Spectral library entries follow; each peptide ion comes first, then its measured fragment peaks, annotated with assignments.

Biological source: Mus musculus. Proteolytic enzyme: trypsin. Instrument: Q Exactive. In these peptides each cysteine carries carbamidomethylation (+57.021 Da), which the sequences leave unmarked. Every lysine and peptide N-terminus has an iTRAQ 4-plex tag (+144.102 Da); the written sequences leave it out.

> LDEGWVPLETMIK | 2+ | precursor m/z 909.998
ion at 120.080, 6.85; ion at 129.200, 6.94; ion at 134.936, 8.27; ion at 136.075, 10.78; ion at 138.821, 7.38; ion at 142.086, 7.85
ion at 145.109, 31.88 = intact tag; ion at 155.240, 7.48; ion at 159.092, 10.67 = immonium W; ion at 162.459, 7.67; ion at 162.848, 8.01; ion at 164.919, 8.04
ion at 171.993, 7.36; ion at 175.119, 10.04; ion at 183.149, 18.19 = internal PL-CO; ion at 185.180, 8.21; ion at 202.017, 9.27; ion at 211.144, 29.32 = internal PL
ion at 258.194, 24.89 = b1; ion at 291.215, 100.00 = y1; ion at 297.752, 8.71; ion at 339.568, 10.46; ion at 340.186, 27.71 = internal PLE; ion at 373.219, 66.55 = b2
ion at 404.299, 54.44 = y2; ion at 423.224, 10.61; ion at 441.233, 16.44 = internal PLET; ion at 496.276, 15.37; ion at 499.030, 10.12; ion at 502.262, 25.73 = b3
ion at 535.340, 16.92 = y3; ion at 559.283, 85.35 = b4; ion at 580.293, 14.39; ion at 636.389, 31.59 = y4; ion at 701.374, 13.40; ion at 717.367, 88.04 = a5
ion at 745.365, 37.77 = b5; ion at 765.430, 11.74 = y5; ion at 844.429, 22.55 = b6; ion at 975.563, 72.27 = y7
Est. probability: 99%

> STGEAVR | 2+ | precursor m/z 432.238
ion at 112.087, 5.53 = immonium R-NH3; ion at 142.097, 4.01; ion at 143.118, 5.50 = internal AV-CO; ion at 145.108, 26.38 = intact tag; ion at 158.092, 20.95 = y1-NH3; ion at 163.118, 5.18
ion at 171.113, 4.65 = internal AV; ion at 175.119, 78.26 = y1; ion at 187.071, 4.42 = internal GE; ion at 204.145, 10.10 = a1; ion at 228.098, 4.75; ion at 232.141, 10.47 = b1
ion at 246.157, 4.95; ion at 257.161, 13.35 = y2-NH3; ion at 258.108, 11.77 = internal GEA; ion at 288.119, 5.79 = internal TGE; ion at 291.215, 18.22; ion at 310.205, 4.34
ion at 328.198, 9.03 = y3-NH3; ion at 345.224, 21.13 = y3; ion at 359.156, 6.40 = internal TGEA; ion at 362.026, 7.19; ion at 375.151, 4.83; ion at 390.210, 6.73 = b3
ion at 405.258, 8.86; ion at 415.229, 4.65; ion at 420.256, 4.31; ion at 428.177, 5.09; ion at 446.188, 5.67; ion at 491.258, 6.80 = a4
ion at 519.253, 40.33 = b4; ion at 531.289, 16.39 = y5; ion at 589.294, 16.29; ion at 590.291, 32.70 = b5; ion at 620.348, 8.68; ion at 632.337, 27.85 = y6
ion at 675.343, 6.93; ion at 701.357, 6.23; ion at 702.348, 3.97; ion at 719.367, 100.00
Est. probability: 98%

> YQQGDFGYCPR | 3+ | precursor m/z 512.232
ion at 110.071, 32.10; ion at 120.081, 100.00 = immonium F; ion at 133.043, 15.68 = immonium C(cam); ion at 136.076, 73.89 = immonium Y; ion at 145.109, 44.36 = intact tag; ion at 158.092, 8.03 = y1-NH3
ion at 163.118, 12.89; ion at 175.119, 50.73 = y1; ion at 193.097, 12.77; ion at 255.145, 38.49 = y2-NH3; ion at 272.171, 53.07 = y2; ion at 280.178, 12.01 = a1
ion at 291.214, 49.18; ion at 306.159, 11.16; ion at 308.173, 36.89 = b1; ion at 362.251, 15.48; ion at 388.268, 17.84; ion at 415.176, 10.80 = y3-NH3
ion at 421.257, 11.57; ion at 432.202, 45.50 = y3; ion at 436.231, 31.57 = b2; ion at 445.749, 11.24; ion at 453.258, 23.23; ion at 460.753, 9.51
ion at 484.268, 19.06; ion at 490.768, 8.99; ion at 491.294, 26.14; ion at 564.289, 14.22 = b3; ion at 587.260, 12.01; ion at 595.266, 40.07 = y4
ion at 604.284, 10.05 = b4-NH3; ion at 604.378, 26.20; ion at 652.287, 96.55 = y5; ion at 717.462, 29.51; ion at 719.306, 8.02 = b5-NH3; ion at 736.339, 48.63 = b5
ion at 799.355, 32.74 = y6; ion at 878.506, 15.99; ion at 879.521, 8.54; ion at 880.526, 47.58
Est. probability: 99%

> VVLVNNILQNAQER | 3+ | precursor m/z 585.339
ion at 110.071, 95.95; ion at 120.081, 22.89; ion at 136.076, 78.17; ion at 145.108, 28.49 = intact tag; ion at 159.092, 19.57; ion at 175.119, 38.35 = y1
ion at 227.103, 18.91; ion at 244.177, 15.86 = b1; ion at 276.134, 19.07; ion at 291.215, 67.29; ion at 332.206, 30.40; ion at 343.246, 36.87 = b2
ion at 346.204, 18.65; ion at 373.736, 22.95; ion at 405.258, 16.92; ion at 422.256, 19.40; ion at 441.258, 30.15; ion at 456.330, 90.33 = b3
ion at 476.295, 22.94; ion at 505.258, 14.45; ion at 521.284, 47.63; ion at 540.783, 19.43; ion at 553.297, 27.66; ion at 554.343, 46.63
ion at 555.399, 49.44 = b4; ion at 569.322, 28.49; ion at 604.335, 14.61; ion at 604.840, 23.75; ion at 617.300, 39.89 = y5; ion at 634.369, 35.40
ion at 653.830, 21.34; ion at 654.332, 23.23; ion at 668.323, 17.32; ion at 669.442, 53.42 = b5; ion at 728.333, 23.68 = y6-NH3; ion at 745.359, 66.94 = y6
ion at 765.376, 21.81; ion at 783.485, 55.37 = b6; ion at 858.443, 100.00 = y7; ion at 1080.558, 16.26
Est. probability: 99%